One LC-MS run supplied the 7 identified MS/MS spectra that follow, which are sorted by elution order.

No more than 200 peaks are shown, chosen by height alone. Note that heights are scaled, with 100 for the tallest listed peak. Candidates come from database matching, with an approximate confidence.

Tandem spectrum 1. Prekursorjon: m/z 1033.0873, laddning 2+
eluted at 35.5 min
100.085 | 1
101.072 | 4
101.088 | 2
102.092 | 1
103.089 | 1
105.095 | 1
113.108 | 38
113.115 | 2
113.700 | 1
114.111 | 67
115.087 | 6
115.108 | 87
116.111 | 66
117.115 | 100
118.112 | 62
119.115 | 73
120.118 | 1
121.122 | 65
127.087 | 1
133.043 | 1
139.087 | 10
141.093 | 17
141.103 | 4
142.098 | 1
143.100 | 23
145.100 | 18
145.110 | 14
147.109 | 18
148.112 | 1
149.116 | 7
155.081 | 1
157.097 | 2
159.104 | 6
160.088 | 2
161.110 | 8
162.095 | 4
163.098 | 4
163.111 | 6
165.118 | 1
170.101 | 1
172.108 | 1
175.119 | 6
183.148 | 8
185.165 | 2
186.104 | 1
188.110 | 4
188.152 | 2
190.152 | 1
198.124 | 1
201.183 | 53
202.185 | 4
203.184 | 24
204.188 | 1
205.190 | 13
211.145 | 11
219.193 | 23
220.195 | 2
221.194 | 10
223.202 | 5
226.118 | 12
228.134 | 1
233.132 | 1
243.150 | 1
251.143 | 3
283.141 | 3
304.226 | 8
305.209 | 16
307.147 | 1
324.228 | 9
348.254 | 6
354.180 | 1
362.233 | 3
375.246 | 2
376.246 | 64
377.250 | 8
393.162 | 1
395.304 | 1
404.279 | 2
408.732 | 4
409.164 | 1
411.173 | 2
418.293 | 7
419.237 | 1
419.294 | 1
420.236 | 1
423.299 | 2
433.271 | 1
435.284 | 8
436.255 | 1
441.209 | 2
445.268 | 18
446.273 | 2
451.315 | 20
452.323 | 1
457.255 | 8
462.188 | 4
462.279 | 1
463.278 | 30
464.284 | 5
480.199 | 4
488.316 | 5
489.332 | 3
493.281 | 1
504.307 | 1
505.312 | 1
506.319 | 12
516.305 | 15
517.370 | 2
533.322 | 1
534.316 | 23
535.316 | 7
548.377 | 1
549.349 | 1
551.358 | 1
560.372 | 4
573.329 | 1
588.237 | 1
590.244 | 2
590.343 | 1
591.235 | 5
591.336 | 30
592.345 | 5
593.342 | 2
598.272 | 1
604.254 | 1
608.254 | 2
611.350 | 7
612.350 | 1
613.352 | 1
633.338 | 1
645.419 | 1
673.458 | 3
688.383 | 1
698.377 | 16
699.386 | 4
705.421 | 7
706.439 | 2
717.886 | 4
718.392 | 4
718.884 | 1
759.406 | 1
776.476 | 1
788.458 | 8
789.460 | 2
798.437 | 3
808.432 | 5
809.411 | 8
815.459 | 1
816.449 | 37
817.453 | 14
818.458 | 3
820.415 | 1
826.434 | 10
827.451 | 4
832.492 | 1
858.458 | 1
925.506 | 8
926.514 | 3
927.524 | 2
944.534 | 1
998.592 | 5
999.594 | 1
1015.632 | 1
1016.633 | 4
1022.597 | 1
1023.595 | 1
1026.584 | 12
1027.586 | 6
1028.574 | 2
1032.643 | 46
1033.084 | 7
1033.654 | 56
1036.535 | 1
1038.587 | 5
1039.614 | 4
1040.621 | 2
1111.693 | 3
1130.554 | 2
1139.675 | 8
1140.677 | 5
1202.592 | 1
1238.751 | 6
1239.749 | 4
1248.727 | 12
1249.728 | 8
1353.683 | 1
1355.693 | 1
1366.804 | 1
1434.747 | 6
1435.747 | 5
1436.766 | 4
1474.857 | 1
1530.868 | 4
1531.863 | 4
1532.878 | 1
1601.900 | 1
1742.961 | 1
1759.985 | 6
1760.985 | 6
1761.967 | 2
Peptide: [iTRAQ8plex]-ASAGPQPLLVQSC[Carbamidomethyl]K[iTRAQ8plex] as its M+1 isotope
ID confidence: 99%
Chemical formula: C76[13C]14H154N24[15N]2O26S; Protein's organism: Homo sapiens; Precursor neutral mass: 2064.160 Da (M+1 peak)
Peak assignments: 451.315 y1, 611.350 y2, 698.377 y3, 826.434 y4, 925.506 y5, 1038.587 y6, 1248.727 y8, 1530.868 y11, 1601.900 y12, 376.246 b1, 463.278 b2, 534.316 b3, 591.336 b4, 688.383 b5, 816.449 b6, 1026.584 b8, 1139.675 b9, 1238.751 b10, 1366.804 b11, 808.432 y4-H2O, 809.411 y4-NH3, 445.268 b2-H2O, 516.305 b3-H2O, 573.329 b4-H2O, 798.437 b6-H2O, 348.254 a1, 435.284 a2, 506.319 a3, 788.458 a6, 998.592 a8, 127.087 GP-CO internal, 155.081 GP internal, 183.148 PL-CO internal, 198.124 PQ-CO internal, 211.145 PL internal, 226.118 PQ internal, 228.134 VQ internal, 283.141 GPQ internal, 324.228 PLL internal, 436.255 PQPL internal, 101.072 imm. Q, 133.043 imm. C(cam), 305.209 whole tag, 113.108 reporter ion, 113.115 reporter ion, 114.111 reporter ion, 115.108 reporter ion, 116.111 reporter ion, 117.115 reporter ion, 118.112 reporter ion, 119.115 reporter ion, 120.118 reporter ion, 121.122 reporter ion, 377.250 b1 isotope, 446.273 b2-H2O isotope, 452.323 y1 isotope, 464.284 b2 isotope, 535.316 b3 isotope, 612.350 y2 isotope, 699.386 y3 isotope, 789.460 a6 isotope, 817.453 b6 isotope, 818.458 b6 2nd isotope, 926.514 y5 isotope, 927.524 y5 2nd isotope, 999.594 a8 isotope, 1027.586 b8 isotope, 1140.677 b9 isotope, 1239.749 b10 isotope, 1249.728 y8 isotope, 1531.863 y11 isotope, 1532.878 y11 2nd isotope

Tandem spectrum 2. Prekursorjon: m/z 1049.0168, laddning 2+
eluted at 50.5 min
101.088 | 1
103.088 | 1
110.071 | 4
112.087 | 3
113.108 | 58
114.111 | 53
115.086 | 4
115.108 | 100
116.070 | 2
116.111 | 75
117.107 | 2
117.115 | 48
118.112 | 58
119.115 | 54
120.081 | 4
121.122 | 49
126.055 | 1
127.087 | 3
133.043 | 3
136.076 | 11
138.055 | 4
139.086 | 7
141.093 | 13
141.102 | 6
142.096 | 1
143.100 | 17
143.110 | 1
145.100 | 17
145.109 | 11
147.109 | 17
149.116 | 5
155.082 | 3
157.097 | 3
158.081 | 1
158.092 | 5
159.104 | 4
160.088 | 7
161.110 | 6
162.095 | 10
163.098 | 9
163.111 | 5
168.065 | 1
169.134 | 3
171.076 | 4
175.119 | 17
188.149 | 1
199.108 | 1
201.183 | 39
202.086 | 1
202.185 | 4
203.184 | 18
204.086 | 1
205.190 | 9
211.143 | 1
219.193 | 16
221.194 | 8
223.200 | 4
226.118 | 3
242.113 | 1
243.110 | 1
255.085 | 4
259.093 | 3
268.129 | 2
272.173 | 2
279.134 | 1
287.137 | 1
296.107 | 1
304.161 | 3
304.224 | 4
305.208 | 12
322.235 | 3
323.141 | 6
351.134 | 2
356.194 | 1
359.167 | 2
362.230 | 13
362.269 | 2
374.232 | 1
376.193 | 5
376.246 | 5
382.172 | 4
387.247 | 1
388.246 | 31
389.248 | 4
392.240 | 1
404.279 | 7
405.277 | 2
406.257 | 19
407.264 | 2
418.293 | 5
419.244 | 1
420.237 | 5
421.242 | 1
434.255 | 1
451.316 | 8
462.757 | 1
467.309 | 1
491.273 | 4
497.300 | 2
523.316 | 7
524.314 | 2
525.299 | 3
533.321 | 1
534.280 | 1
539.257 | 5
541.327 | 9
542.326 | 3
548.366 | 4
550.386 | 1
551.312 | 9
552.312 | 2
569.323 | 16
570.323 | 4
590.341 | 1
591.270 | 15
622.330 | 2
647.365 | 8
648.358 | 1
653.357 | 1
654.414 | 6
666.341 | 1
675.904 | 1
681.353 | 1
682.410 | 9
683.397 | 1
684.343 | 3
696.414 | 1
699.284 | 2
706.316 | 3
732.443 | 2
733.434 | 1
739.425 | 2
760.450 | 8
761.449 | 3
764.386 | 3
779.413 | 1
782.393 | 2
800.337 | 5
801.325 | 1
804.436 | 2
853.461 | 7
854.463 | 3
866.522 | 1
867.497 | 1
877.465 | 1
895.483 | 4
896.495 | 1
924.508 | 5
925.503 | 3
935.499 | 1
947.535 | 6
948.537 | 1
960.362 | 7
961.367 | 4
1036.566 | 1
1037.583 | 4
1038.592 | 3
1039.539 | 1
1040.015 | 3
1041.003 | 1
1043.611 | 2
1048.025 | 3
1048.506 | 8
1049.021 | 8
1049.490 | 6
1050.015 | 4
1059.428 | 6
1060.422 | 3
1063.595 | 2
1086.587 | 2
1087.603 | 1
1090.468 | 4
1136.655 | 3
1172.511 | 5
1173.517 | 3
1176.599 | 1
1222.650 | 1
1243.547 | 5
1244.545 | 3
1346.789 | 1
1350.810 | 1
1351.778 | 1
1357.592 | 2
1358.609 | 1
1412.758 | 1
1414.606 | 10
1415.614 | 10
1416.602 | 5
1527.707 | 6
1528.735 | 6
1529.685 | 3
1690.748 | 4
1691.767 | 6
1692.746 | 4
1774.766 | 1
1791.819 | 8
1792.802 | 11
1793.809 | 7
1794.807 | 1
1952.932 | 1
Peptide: [iTRAQ8plex]-TYLGNALVC[Carbamidomethyl]TC[Carbamidomethyl]YGGSR as its M+1 isotope
ID confidence: 99%
Chemical formula: C82[13C]7H142N25[15N]O28S2; Protein's organism: Homo sapiens; Precursor neutral mass: 2096.019 Da (M+1 peak)
Peak assignments: 175.119 y1, 376.193 y4, 539.257 y5, 699.284 y6, 800.337 y7, 960.362 y8, 1059.428 y9, 1172.511 y10, 1243.547 y11, 1357.592 y12, 1414.606 y13, 1527.707 y14, 1690.748 y15, 406.257 b1, 569.323 b2, 682.410 b3, 739.425 b4, 853.461 b5, 924.508 b6, 1037.583 b7, 1136.655 b8, 158.092 y1-NH3, 359.167 y4-NH3, 551.312 b2-H2O, 541.327 a2, 654.414 a3, 1040.015 precursor-NH3^2+, 1048.506 precursor^2+, 243.110 GNA internal, 356.194 LGNA internal, 112.087 imm. R-NH3, 133.043 imm. C(cam), 136.076 imm. Y, 113.108 reporter ion, 114.111 reporter ion, 115.108 reporter ion, 116.111 reporter ion, 117.107 reporter ion, 117.115 reporter ion, 118.112 reporter ion, 119.115 reporter ion, 121.122 reporter ion, 407.264 b1 isotope, 542.326 a2 isotope, 552.312 b2-H2O isotope, 570.323 b2 isotope, 854.463 b5 isotope, 961.367 y8 isotope, 1038.592 b7 isotope, 1060.422 y9 isotope, 1173.517 y10 isotope, 1244.545 y11 isotope, 1415.614 y13 isotope

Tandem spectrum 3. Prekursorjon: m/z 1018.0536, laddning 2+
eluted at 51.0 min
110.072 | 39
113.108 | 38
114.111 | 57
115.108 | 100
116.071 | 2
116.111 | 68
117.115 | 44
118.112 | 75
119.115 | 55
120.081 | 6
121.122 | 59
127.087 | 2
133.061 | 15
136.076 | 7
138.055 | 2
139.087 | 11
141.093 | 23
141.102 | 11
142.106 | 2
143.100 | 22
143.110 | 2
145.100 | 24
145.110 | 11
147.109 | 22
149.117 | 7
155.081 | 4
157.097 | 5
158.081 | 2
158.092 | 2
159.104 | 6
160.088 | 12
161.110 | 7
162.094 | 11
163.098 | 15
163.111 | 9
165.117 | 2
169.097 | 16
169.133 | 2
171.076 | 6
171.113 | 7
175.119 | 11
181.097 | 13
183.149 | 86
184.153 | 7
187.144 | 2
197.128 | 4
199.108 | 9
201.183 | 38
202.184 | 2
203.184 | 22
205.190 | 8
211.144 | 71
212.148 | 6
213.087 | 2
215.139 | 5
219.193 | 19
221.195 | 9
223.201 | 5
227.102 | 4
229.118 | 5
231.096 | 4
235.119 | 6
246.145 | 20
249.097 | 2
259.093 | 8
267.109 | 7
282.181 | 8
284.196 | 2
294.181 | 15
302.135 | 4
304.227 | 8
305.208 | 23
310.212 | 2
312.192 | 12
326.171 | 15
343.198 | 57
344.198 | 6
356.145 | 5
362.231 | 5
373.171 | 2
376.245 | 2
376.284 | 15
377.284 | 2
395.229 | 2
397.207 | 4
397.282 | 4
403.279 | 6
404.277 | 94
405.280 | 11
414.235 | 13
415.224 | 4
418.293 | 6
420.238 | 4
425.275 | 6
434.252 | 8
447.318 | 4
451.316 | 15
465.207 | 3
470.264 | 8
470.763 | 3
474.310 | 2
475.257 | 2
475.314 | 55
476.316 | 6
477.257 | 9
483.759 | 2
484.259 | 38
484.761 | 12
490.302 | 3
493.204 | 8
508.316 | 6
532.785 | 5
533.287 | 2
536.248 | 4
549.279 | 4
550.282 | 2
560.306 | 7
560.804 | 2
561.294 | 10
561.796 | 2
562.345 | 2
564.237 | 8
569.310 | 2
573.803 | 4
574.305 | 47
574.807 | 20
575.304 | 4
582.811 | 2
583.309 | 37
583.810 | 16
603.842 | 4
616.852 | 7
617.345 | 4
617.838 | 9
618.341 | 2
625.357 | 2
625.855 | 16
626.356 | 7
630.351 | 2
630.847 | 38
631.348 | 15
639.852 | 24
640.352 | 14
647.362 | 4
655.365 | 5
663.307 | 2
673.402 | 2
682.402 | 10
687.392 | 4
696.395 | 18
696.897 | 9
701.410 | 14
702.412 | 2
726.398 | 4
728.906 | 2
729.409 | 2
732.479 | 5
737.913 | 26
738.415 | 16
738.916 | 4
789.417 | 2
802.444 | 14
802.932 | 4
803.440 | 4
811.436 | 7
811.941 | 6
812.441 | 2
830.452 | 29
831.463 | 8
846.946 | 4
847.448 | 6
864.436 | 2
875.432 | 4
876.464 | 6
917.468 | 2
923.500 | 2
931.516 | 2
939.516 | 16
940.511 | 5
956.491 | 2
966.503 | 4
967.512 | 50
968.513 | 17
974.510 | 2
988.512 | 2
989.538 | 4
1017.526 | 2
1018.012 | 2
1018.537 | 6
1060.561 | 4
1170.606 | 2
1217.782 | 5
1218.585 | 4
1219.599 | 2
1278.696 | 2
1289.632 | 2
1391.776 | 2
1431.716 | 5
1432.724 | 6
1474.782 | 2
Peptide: [iTRAQ8plex]-VAPEEHPTLLTEAPLN
ID confidence: 99%
Chemical formula: C84[13C]7H147N22[15N]O29; Error: -0.7 ppm; Precursor neutral mass: 2034.093 Da; Termini: one end was not made by the enzyme
Peak assignments: 133.061 y1, 246.145 y2, 343.198 y3, 414.235 y4, 404.277 b1, 475.314 b2, 701.410 b4, 830.452 b5, 967.512 b6, 583.309 b8^2+, 1278.696 b9, 639.852 b9^2+, 1391.776 b10, 696.395 b10^2+, 811.436 b12^2+, 846.946 b13^2+, 229.118 y2-NH3, 326.171 y3-NH3, 397.207 y4-NH3, 574.305 b8-H2O^2+, 630.847 b9-H2O^2+, 687.392 b10-H2O^2+, 737.913 b11-H2O^2+, 802.444 b12-H2O^2+, 376.284 a1, 447.318 a2, 939.516 a6, 141.102 AP-CO internal, 169.097 AP internal, 171.113 PT-CO internal, 181.097 PT-H2O internal, 183.149 PL-CO internal, 187.144 TL-CO internal, 197.128 TL-H2O internal, 199.108 PT internal, 211.144 PL internal, 213.087 TE-H2O internal, 215.139 TL internal, 227.102 PE internal, 231.096 TE internal, 235.119 HP internal, 249.097 EH-H2O internal, 259.093 EE internal, 267.109 EH internal, 282.181 APL internal, 294.181 PTL-H2O internal, 302.135 TEA internal, 312.192 PTL internal, 356.145 PEE internal, 425.275 PTLL internal, 465.207 EHPT internal, 493.204 PEEH internal, 655.365 PTLLTE internal, 110.072 imm. H, 113.108 reporter ion, 114.111 reporter ion, 115.108 reporter ion, 116.111 reporter ion, 117.115 reporter ion, 118.112 reporter ion, 119.115 reporter ion, 121.122 reporter ion, 142.106 AP-CO internal isotope, 184.153 PL-CO internal isotope, 212.148 PL internal isotope, 344.198 y3 isotope, 405.280 b1 isotope, 476.316 b2 isotope, 574.807 b8-H2O^2+ isotope, 575.304 b8-H2O^2+ 2nd isotope, 583.810 b8^2+ isotope, 631.348 b9-H2O^2+ isotope, 640.352 b9^2+ isotope, 696.897 b10^2+ isotope, 702.412 b4 isotope, 738.415 b11-H2O^2+ isotope, 738.916 b11-H2O^2+ 2nd isotope, 811.941 b12^2+ isotope, 812.441 b12^2+ 2nd isotope, 847.448 b13^2+ isotope, 940.511 a6 isotope, 968.513 b6 isotope

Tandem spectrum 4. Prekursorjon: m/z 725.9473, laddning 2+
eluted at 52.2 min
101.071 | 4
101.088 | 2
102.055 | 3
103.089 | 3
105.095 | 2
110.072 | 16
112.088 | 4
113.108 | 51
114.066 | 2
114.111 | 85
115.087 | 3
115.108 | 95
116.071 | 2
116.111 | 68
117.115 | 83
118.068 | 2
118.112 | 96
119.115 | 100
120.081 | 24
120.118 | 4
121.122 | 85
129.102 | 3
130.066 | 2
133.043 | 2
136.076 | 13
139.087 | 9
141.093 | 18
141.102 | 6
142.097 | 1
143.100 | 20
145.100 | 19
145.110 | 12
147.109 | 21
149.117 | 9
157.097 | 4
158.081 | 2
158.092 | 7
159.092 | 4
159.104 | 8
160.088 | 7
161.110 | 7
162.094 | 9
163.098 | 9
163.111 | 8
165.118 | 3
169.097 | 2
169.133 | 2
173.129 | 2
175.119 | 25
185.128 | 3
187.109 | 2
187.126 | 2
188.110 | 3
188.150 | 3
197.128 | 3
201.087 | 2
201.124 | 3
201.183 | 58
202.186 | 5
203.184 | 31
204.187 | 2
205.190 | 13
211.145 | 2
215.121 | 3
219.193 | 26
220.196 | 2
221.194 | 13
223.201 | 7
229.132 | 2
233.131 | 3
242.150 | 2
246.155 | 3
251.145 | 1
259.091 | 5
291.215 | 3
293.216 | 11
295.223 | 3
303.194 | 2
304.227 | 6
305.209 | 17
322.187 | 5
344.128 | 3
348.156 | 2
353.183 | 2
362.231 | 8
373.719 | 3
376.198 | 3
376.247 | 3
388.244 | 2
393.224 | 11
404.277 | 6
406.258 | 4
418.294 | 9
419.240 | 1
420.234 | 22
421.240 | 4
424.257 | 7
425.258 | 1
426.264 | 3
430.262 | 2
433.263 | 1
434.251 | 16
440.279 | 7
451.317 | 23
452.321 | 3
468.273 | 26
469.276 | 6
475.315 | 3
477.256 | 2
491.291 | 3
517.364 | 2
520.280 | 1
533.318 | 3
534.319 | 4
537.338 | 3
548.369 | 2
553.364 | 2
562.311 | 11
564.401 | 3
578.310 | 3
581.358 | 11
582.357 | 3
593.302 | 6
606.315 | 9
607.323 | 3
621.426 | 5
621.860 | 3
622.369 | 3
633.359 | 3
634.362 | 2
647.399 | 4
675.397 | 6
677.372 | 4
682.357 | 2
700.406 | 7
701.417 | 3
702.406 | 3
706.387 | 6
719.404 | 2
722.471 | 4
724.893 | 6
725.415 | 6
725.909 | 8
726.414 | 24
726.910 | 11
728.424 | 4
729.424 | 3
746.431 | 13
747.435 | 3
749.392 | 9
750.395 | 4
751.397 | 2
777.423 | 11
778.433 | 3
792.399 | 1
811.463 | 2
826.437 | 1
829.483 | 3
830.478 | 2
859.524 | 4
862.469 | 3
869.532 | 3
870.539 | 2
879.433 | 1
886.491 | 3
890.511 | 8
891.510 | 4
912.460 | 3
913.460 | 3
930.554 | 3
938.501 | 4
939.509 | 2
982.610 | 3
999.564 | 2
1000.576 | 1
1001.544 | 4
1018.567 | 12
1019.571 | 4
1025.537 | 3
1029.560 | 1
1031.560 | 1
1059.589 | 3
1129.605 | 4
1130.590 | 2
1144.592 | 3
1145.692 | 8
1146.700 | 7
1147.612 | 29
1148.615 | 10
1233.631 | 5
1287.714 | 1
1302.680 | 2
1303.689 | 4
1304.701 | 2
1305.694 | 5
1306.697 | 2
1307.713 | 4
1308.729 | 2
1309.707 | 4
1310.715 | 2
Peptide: [iTRAQ8plex]-YLFTGLK[iTRAQ8plex] as its M+1 isotope
ID confidence: 85%
Close rivals: other - 15%
Chemical formula: C56[13C]14H112N14[15N]2O16; Protein's organism: Homo sapiens; Precursor neutral mass: 1449.880 Da (M+1 peak)
Peak assignments: 451.317 y1, 564.401 y2, 621.426 y3, 722.471 y4, 869.532 y5, 982.610 y6, 468.273 b1, 581.358 b2, 728.424 b3, 829.483 b4, 886.491 b5, 999.564 b6, 426.264 y5-H2O^2+, 811.463 b4-H2O, 440.279 a1, 553.364 a2, 136.076 imm. Y, 305.209 whole tag, 113.108 reporter ion, 114.111 reporter ion, 115.108 reporter ion, 116.111 reporter ion, 117.115 reporter ion, 118.112 reporter ion, 119.115 reporter ion, 120.118 reporter ion, 121.122 reporter ion, 452.321 y1 isotope, 469.276 b1 isotope, 582.357 b2 isotope, 729.424 b3 isotope, 870.539 y5 isotope, 1000.576 b6 isotope

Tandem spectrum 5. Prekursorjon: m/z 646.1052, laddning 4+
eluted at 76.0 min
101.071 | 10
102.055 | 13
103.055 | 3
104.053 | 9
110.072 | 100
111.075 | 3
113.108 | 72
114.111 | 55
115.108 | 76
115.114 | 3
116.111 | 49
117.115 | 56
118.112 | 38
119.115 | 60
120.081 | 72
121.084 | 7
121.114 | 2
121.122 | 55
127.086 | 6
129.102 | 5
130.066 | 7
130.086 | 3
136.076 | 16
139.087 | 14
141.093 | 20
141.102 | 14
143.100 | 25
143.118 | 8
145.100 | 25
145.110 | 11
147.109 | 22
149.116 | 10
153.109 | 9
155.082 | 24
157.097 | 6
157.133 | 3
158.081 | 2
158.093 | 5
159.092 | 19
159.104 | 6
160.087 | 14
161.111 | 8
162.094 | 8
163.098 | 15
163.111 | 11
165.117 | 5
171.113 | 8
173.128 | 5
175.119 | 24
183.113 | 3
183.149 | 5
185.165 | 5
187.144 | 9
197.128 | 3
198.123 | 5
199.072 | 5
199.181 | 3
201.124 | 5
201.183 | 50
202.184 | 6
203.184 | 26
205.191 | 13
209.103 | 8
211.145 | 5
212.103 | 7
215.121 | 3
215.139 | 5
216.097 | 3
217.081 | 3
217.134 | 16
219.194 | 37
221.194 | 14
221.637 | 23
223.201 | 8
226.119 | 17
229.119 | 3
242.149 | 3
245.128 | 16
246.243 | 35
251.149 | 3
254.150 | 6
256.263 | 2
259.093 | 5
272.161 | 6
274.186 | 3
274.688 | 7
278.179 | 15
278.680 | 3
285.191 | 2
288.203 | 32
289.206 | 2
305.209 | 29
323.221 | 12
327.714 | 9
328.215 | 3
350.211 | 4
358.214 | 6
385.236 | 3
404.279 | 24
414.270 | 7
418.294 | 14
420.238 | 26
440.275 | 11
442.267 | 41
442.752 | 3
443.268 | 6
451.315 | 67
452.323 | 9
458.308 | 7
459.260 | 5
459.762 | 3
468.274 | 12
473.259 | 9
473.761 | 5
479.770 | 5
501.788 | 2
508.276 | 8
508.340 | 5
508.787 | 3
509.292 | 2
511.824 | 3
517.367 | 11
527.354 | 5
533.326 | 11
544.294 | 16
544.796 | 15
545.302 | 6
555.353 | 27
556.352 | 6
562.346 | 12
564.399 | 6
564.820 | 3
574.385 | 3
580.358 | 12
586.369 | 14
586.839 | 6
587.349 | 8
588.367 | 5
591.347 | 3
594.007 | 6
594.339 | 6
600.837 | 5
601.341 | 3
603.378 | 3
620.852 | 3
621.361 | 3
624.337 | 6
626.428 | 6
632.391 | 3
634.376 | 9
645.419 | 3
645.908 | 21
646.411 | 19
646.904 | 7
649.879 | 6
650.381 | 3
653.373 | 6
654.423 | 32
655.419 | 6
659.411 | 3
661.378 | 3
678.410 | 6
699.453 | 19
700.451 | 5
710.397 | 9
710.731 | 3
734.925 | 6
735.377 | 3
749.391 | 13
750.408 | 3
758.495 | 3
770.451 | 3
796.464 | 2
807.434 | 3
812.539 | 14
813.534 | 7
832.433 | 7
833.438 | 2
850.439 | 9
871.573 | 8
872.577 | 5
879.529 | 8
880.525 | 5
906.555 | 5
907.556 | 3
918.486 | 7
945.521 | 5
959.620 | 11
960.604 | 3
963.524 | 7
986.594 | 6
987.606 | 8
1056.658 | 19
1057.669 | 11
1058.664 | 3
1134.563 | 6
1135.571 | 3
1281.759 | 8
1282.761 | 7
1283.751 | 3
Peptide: [iTRAQ8plex]-DITDTLVAVTISEGAHHLDLR as its M+1 isotope
ID confidence: 90%
Chemical formula: C105[13C]7H186N31[15N]O37; Protein's organism: Homo sapiens; Precursor neutral mass: 2580.392 Da (M+1 peak)
Peak assignments: 175.119 y1, 288.203 y2, 653.373 y5, 918.486 y8, 1134.563 y10, 624.337 y11^2+, 420.238 b1, 533.326 b2, 634.376 b3, 749.391 b4, 850.439 b5, 963.524 b6, 158.093 y1-NH3, 832.433 b5-H2O, 945.521 b6-H2O, 102.055 imm. E, 110.072 imm. H, 113.108 reporter ion, 114.111 reporter ion, 115.108 reporter ion, 115.114 reporter ion, 116.111 reporter ion, 117.115 reporter ion, 118.112 reporter ion, 119.115 reporter ion, 121.114 reporter ion, 121.122 reporter ion, 111.075 imm. H isotope, 289.206 y2 isotope, 833.438 b5-H2O isotope, 1135.571 y10 isotope

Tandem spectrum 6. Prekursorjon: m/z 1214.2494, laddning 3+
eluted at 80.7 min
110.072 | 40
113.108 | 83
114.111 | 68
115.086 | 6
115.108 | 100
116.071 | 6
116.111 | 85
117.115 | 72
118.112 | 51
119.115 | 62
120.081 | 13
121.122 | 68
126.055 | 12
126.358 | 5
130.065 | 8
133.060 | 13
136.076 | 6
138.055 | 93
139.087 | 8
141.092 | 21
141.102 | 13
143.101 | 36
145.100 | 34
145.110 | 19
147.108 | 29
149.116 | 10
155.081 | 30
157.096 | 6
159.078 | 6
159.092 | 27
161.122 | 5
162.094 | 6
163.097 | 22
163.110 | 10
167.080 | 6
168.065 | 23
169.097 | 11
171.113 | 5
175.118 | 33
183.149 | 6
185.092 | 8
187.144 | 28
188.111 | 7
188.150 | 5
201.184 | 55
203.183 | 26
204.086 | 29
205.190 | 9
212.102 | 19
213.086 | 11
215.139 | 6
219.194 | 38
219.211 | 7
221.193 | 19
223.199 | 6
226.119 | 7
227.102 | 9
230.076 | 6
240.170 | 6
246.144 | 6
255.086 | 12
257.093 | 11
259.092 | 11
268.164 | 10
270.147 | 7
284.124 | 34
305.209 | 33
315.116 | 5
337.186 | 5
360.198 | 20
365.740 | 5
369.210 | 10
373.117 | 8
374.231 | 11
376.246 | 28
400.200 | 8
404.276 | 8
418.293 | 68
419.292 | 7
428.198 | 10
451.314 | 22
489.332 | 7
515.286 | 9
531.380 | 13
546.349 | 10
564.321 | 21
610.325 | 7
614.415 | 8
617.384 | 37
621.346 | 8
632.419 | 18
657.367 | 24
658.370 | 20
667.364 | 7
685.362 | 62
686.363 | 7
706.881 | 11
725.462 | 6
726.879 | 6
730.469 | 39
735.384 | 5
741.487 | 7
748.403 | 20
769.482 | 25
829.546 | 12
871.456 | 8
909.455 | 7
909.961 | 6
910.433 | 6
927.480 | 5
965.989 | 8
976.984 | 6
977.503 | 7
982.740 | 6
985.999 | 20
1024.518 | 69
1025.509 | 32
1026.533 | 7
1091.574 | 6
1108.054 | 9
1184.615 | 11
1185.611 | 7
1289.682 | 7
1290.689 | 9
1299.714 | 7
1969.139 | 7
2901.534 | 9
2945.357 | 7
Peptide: [iTRAQ8plex]-ALGALVDNC[Carbamidomethyl]APGLC[Carbamidomethyl]PDWEAWDPNQPVENAR as its M+1 isotope
ID confidence: 90%
Chemical formula: C151[13C]7H239N44[15N]O50S2; Protein's organism: Homo sapiens; Precursor neutral mass: 3639.726 Da (M+1 peak)
Peak assignments: 175.118 y1, 360.198 y3, 685.362 y6, 927.480 y8, 1024.518 y9, 376.246 b1, 489.332 b2, 546.349 b3, 617.384 b4, 730.469 b5, 829.546 b6, 1289.682 b10, 667.364 y6-H2O, 909.455 y8-H2O, 910.433 y8-NH3, 226.119 APG internal, 268.164 PGL internal, 373.117 C[Carbamidomethyl]PD internal, 428.198 PGLC[Carbamidomethyl] internal, 159.092 imm. W, 113.108 reporter ion, 114.111 reporter ion, 115.108 reporter ion, 116.111 reporter ion, 117.115 reporter ion, 118.112 reporter ion, 119.115 reporter ion, 121.122 reporter ion, 686.363 y6 isotope, 1290.689 b10 isotope

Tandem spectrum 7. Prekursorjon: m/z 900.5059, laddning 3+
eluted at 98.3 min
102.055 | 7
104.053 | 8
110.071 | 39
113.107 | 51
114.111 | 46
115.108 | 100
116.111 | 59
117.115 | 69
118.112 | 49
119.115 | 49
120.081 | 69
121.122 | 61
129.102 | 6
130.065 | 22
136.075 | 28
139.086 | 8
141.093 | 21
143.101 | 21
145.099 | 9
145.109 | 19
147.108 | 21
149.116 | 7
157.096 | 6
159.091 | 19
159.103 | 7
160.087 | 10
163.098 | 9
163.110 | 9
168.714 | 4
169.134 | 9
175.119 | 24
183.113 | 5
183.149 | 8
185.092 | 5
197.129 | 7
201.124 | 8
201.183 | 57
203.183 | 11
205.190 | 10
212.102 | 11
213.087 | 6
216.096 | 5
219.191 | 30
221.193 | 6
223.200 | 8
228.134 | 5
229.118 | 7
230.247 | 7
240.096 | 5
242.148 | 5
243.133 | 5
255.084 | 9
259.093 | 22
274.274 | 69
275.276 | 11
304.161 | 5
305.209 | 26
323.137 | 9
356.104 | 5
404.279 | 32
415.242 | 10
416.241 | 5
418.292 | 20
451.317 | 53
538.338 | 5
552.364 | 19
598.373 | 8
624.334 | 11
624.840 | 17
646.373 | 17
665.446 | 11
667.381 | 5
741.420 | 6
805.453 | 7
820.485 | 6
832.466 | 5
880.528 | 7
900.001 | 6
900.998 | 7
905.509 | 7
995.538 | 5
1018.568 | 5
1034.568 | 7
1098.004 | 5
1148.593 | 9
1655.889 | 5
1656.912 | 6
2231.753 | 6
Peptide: [iTRAQ8plex]-VNQWTTNVVEQTLSQLTK[iTRAQ8plex] as its M+2 isotope
ID confidence: 98%
Chemical formula: C105[13C]14H197N31[15N]2O37; Protein's organism: Homo sapiens; Precursor neutral mass: 2698.496 Da (M+2 peak)
Peak assignments: 451.317 y1, 552.364 y2, 665.446 y3, 880.528 y5, 404.279 b1, 646.373 b3, 832.466 b4, 1148.593 b7, 667.381 y9-H2O^2+, 102.055 imm. E, 159.091 imm. W, 305.209 whole tag, 113.107 reporter ion, 114.111 reporter ion, 115.108 reporter ion, 116.111 reporter ion, 117.115 reporter ion, 118.112 reporter ion, 119.115 reporter ion, 121.122 reporter ion

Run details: Sample origin: Homo sapiens. Recorded for this sample: material: uterosacral ligament connective tissue. Protease used: trypsin. The mass spectrometer was Q Exactive.